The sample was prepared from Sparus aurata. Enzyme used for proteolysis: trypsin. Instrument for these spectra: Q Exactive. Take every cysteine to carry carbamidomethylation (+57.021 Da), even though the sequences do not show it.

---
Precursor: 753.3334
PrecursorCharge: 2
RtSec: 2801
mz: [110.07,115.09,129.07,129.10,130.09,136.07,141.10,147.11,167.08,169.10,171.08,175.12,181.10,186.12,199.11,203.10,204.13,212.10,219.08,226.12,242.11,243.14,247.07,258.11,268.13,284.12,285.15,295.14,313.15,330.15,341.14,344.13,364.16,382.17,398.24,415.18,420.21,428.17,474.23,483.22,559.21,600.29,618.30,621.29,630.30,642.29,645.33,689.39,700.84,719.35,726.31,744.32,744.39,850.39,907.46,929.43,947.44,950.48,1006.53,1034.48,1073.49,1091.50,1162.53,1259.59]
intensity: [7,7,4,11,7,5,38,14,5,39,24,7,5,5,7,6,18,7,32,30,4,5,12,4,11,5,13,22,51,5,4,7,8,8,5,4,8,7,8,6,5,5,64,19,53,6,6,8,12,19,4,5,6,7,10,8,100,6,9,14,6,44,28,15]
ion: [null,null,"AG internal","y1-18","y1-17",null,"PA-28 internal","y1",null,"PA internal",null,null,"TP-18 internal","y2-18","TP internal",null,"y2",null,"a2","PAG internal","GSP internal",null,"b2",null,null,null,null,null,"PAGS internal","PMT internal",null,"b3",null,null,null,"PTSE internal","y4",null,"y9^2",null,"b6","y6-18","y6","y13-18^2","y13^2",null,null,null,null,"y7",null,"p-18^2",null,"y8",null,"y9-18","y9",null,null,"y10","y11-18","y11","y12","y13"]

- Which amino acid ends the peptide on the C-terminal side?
  Lysine, written K.

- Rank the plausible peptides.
  DMPAGSPMTPTSEGK
How sure: 99%
Next best: n/a

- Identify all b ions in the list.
  b2, b3 and b6.